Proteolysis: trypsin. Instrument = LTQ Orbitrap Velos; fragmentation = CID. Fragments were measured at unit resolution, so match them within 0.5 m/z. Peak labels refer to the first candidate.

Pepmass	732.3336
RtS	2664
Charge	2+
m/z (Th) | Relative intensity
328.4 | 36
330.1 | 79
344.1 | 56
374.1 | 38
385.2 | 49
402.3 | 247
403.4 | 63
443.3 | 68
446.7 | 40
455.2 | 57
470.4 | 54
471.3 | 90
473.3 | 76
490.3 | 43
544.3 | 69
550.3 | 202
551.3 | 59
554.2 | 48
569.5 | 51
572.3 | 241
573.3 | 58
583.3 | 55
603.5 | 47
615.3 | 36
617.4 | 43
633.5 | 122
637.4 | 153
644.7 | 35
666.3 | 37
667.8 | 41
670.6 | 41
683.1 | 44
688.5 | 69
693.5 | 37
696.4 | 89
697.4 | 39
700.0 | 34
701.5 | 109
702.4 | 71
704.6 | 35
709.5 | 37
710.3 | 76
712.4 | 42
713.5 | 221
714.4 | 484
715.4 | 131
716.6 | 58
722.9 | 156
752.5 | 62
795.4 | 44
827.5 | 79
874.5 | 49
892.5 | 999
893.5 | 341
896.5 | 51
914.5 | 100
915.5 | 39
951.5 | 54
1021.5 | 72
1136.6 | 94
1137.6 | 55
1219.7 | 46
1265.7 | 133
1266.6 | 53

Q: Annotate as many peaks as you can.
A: 550.3 = y4, 637.4 = y5 +S, 795.4 = y7 +GT, 892.5 = y8 +P, 1021.5 = y9 +E, 1136.6 = y10 +D, 1265.7 = y11 +E, 633.5 = y11++, 328.4 = b3 +VVE, 443.3 = b4 +D, 572.3 = b5 +E, 827.5 = b8 +PGT, 914.5 = b9 +S, 874.5 = y8-H2O, 554.2 = b5-H2O, 896.5 = b9-H2O, 544.3 = a5, 551.3 = y4 M+1, 573.3 = b5 M+1, 893.5 = y8 M+1, 915.5 = b9 M+1, 1137.6 = y10 M+1, 1266.6 = y11 M+1

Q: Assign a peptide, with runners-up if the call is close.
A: VVEDEPGTSPYDR (99%)

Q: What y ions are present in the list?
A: y4, y5, y7, y8, y9, y10 and y11.

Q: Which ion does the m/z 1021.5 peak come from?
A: Assignment for m/z 1021.5: y9, i.e. the last 9 residues (EPGTSPYDR), charge 1+.

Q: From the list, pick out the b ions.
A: b3, b4, b5, b8 and b9.

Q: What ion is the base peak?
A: The peak at m/z 892.5 is the ion y8, which here means the last 8 residues (PGTSPYDR), charge 1+.